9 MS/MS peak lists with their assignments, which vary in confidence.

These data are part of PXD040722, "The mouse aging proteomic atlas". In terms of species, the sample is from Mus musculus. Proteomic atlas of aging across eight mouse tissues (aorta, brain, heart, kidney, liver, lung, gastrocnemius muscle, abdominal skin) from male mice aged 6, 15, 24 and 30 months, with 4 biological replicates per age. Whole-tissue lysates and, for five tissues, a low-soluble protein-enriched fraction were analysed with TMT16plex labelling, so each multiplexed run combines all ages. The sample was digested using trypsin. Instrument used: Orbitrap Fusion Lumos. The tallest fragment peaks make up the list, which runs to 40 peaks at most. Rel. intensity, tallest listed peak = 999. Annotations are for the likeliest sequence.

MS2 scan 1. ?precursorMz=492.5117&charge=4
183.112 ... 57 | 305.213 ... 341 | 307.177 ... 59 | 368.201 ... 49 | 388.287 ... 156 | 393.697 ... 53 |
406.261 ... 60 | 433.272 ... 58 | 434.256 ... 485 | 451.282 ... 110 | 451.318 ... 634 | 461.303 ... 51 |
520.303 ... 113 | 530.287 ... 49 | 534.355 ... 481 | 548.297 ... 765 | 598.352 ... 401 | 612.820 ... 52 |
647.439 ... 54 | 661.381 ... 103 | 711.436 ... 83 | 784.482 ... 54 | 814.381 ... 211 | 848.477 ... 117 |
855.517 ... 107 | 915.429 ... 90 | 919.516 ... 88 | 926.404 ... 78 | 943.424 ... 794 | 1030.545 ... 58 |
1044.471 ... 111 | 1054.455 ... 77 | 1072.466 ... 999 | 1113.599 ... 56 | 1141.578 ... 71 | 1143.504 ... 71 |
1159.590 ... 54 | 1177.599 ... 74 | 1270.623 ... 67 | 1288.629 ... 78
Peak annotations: {"451.318": "y1", "598.352": "y2", "711.436": "y3", "1177.599": "y7", "434.256": "b1", "548.297": "b2", "661.381": "b3", "943.424": "b5", "1072.466": "b6", "1143.504": "b7", "534.355": "y2-CH4SO", "647.439": "y3-CH4SO", "1113.599": "y7-CH4SO", "1159.590": "y7-H2O", "1288.629": "y8-H2O", "530.287": "b2-H2O", "926.404": "b5-NH3", "1054.455": "b6-H2O", "406.261": "a1", "520.303": "a2", "915.429": "a5", "1044.471": "a6", "305.213": "intact tag"}
ID: (+304.21)-ENLEEEAIIM(+15.99)K(+304.21) with an aluminium ion in place of three protons (+23.958 Da); the site is not settled, high

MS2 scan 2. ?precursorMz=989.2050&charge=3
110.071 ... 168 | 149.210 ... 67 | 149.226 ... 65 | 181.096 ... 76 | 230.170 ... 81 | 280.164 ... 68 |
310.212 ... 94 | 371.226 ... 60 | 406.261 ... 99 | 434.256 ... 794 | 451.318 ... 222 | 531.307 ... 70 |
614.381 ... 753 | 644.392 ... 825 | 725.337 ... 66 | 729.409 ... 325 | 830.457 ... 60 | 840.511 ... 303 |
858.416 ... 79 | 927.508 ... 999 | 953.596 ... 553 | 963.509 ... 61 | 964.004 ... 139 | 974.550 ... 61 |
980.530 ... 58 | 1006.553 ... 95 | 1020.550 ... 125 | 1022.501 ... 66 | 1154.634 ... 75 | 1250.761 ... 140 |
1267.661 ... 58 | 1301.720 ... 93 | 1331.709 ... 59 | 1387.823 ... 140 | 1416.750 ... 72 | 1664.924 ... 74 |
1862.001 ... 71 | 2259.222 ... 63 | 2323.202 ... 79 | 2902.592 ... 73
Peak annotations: {"451.318": "y1", "614.381": "y2", "729.409": "y3", "830.457": "y4", "927.508": "y5", "1154.634": "y8", "858.416": "y12++", "434.256": "b1", "531.307": "b2", "644.392": "b3", "840.511": "b5", "953.596": "b6", "1250.761": "b9", "1387.823": "b10", "1664.924": "b12", "963.509": "b15++", "1862.001": "b15-CH4SO", "406.261": "a1", "310.212": "int. IPV", "110.071": "imm(H)", "964.004": "b15++ 13C"}
ID: (+304.21)-EPIPVLPTVHYNM(+15.99)GGIPTN(+0.98)YK(+304.21), very high
Elemental formula: C124[13C]14H215N27[15N]4O38S; Bonds covered: 15 of 20; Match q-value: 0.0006

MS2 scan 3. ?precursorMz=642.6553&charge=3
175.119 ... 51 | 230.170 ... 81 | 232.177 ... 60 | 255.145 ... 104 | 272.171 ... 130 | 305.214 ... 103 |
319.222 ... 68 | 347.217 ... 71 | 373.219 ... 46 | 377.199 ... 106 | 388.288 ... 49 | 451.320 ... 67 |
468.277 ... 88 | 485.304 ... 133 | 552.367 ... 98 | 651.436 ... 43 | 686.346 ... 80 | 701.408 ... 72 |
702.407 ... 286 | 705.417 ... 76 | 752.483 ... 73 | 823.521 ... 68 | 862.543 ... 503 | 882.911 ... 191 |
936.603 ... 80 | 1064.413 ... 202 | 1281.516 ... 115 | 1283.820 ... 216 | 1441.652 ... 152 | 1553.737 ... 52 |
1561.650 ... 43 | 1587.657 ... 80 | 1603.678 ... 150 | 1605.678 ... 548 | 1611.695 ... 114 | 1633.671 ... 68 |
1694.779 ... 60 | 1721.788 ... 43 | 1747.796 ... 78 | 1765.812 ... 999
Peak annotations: {"175.119": "y1", "272.171": "y2", "373.219": "y3", "862.543": "y5", "468.277": "b1", "686.346": "b2", "1064.413": "b5", "1553.737": "b7", "255.145": "y2-NH3", "1441.652": "y9-NH3", "305.214": "intact tag"}
ID: [+304.2071]-YW[+31.9898]C[+45.9877]NDGK[+304.2071]TPR, low

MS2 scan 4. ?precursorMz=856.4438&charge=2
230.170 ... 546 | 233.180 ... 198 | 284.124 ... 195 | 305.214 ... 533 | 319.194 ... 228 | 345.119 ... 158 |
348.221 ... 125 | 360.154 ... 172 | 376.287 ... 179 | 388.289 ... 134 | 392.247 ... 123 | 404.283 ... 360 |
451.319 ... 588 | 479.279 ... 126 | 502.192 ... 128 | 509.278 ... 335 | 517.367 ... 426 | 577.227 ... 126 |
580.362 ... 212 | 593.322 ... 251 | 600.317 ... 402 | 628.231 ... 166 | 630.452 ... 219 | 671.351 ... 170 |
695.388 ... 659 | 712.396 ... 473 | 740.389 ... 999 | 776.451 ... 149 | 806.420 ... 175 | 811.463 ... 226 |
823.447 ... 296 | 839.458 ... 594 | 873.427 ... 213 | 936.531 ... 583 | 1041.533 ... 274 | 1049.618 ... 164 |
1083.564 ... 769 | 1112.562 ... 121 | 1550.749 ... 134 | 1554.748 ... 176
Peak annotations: {"451.319": "y1", "600.317": "y2", "671.351": "y3", "873.427": "y4", "392.247": "b1", "479.279": "b2", "593.322": "b4", "740.389": "b5", "839.458": "b6", "1041.533": "b7", "1112.562": "b8", "712.396": "a5", "811.463": "a6", "305.214": "intact tag"}
ID: [+304.2071]-SSGGFVW[+15.9949]AC[+45.9877]K[+304.2071], low

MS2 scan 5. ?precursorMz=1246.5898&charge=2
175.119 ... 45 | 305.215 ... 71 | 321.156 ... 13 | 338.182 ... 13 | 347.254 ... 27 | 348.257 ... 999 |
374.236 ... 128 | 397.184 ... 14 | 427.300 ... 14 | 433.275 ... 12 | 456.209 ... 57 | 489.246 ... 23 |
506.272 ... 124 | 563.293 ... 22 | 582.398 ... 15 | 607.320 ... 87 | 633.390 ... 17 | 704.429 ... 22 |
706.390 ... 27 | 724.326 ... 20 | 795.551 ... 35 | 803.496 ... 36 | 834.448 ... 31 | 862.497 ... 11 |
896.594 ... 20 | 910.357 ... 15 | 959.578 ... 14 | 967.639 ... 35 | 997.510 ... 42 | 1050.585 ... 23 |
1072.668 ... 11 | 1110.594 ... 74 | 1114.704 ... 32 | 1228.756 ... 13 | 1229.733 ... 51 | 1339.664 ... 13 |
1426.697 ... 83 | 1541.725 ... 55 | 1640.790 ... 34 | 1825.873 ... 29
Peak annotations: {"175.119": "y1", "338.182": "y2", "506.272": "y4", "607.320": "y5", "706.390": "y6", "834.448": "y7", "997.510": "y8", "1110.594": "y9", "1339.664": "y11", "1426.697": "y12", "1541.725": "y13", "1640.790": "y14", "1825.873": "y16", "456.209": "b1", "724.326": "b4", "321.156": "y2-NH3", "489.246": "y4-NH3", "397.184": "int. PNGQ", "305.215": "intact tag"}
ID: [+304.2071]-C[+47.9847]PNGQVDSNDIYQVTPAYR, low

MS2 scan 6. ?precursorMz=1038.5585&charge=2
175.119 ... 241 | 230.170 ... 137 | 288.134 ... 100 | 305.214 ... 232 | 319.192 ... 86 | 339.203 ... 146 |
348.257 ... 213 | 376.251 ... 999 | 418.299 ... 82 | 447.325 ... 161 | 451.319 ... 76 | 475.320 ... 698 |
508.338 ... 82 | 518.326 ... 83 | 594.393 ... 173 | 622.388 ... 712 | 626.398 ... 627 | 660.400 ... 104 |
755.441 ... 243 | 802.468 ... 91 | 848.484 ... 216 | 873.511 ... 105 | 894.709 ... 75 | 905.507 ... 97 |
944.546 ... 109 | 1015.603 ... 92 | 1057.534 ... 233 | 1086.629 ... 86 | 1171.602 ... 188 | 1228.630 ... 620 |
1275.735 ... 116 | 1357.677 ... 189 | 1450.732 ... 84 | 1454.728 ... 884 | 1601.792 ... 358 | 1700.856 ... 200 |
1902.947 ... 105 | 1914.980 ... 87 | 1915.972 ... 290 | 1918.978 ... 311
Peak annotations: {"175.119": "y1", "626.398": "y5", "755.441": "y6", "1171.602": "y9", "1228.630": "y10", "1357.677": "y11", "1454.728": "y12", "1601.792": "y13", "1700.856": "y14", "376.251": "b1", "475.320": "b2", "622.388": "b3", "848.484": "b5", "905.507": "b6", "1057.534": "y8-NH3", "348.257": "a1", "447.325": "a2", "594.393": "a3", "288.134": "int. PW(+3.99)", "339.203": "int. PLQ", "305.214": "intact tag"}
ID: (+304.21)-AVFPEGPW(+3.99)EEPLQLR, high
Elemental formula: C90[13C]7H147N21[15N]2O27; Bonds covered: 9 of 14; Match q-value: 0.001

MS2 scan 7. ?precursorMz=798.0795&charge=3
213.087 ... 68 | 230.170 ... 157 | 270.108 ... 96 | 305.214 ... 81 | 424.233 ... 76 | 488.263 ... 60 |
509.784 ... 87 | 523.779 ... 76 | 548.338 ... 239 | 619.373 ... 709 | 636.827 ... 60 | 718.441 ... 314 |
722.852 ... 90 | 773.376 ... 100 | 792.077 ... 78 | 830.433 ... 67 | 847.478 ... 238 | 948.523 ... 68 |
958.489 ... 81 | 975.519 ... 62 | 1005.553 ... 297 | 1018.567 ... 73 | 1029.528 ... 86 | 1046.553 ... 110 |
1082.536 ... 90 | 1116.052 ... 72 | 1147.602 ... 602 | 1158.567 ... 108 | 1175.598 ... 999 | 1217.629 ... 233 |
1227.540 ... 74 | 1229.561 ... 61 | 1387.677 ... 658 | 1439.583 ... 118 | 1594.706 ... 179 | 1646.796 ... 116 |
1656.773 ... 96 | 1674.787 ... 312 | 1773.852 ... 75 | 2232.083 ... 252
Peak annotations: {"548.338": "y2", "619.373": "y3", "718.441": "y4", "847.478": "y5", "948.523": "y6", "1005.553": "y7", "1217.629": "y9", "424.233": "b4++", "975.519": "b5", "488.263": "b5++", "1046.553": "b6", "523.779": "b6++", "1175.598": "b7", "636.827": "b8++", "1387.677": "b9", "722.852": "b10++", "773.376": "b11++", "1674.787": "b12", "1773.852": "b13", "830.433": "b4-NH3", "958.489": "b5-NH3", "1029.528": "b6-NH3", "1158.567": "b7-NH3", "1656.773": "b12-H2O", "1147.602": "a7", "1646.796": "a12", "792.077": "precursor-H2O+++", "213.087": "int. PD", "270.108": "int. PDG", "305.214": "intact tag"}
ID: (+304.21)-QREEQAEPDGTEVAD(-18.01)K(+304.21), high
Elemental formula: C88[13C]14H164N24[15N]4O37; Bonds covered: 11 of 15; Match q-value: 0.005

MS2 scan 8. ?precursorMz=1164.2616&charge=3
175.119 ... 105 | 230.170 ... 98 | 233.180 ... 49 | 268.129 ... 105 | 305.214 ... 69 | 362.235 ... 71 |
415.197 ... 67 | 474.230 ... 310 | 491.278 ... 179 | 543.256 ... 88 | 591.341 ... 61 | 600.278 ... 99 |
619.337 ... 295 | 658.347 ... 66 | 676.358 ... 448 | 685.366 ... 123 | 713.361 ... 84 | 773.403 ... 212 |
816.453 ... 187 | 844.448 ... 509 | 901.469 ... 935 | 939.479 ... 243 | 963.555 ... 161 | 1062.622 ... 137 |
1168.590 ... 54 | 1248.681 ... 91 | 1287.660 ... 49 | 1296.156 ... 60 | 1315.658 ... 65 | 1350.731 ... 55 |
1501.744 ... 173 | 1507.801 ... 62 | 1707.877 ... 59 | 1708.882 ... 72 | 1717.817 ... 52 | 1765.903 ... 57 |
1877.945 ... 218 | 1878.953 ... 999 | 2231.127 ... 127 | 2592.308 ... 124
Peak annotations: {"175.119": "y1", "474.230": "y4", "963.555": "y6", "1062.622": "y7", "1248.681": "y9", "1507.801": "y12", "1707.877": "y14", "1877.945": "y16", "939.479": "y16++", "362.235": "b1", "491.278": "b2", "619.337": "b3", "676.358": "b4", "844.448": "b6", "901.469": "b7", "1168.590": "b10", "1315.658": "b11", "658.347": "b4-H2O", "591.341": "a3", "816.453": "a6", "1287.660": "a11", "268.129": "int. GPP(+15.99)", "415.197": "int. PP(+15.99)GF", "543.256": "int. PP(+15.99)GFQ", "600.278": "int. PP(+15.99)GFQG", "305.214": "intact tag", "1708.882": "y14 13C"}
ID: (+304.21)-GEQGPAGPP(+15.99)GFQGLP(+15.99)GP(+15.99)SGTTGEVGK(+304.21)P(+15.99)GER, moderate

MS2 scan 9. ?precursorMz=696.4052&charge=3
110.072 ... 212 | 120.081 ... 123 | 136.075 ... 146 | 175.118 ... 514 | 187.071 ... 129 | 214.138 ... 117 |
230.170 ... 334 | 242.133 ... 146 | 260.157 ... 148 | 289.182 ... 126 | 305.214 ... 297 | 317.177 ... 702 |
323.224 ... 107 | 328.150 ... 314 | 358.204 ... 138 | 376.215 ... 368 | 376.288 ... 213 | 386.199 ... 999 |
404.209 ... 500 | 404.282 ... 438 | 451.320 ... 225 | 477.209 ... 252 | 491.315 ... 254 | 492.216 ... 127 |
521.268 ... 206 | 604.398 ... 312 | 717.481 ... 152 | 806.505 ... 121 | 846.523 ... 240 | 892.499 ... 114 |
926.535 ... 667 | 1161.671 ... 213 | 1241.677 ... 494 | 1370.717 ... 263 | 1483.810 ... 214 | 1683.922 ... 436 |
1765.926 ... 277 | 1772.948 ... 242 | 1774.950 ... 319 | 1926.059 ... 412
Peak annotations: {"175.118": "y1", "926.535": "y4", "1241.677": "y7", "1370.717": "y8", "1483.810": "y9", "1683.922": "y11", "404.282": "b1", "491.315": "b2", "604.398": "b3", "717.481": "b4", "846.523": "b5", "1161.671": "b8", "477.209": "y3-NH3", "376.288": "a1", "305.214": "intact tag"}
ID: (+304.21)-VSILESLDK(+304.21)W(+3.99)ER, high
Elemental formula: C81[13C]14H157N19[15N]4O28; Bonds covered: 7 of 11; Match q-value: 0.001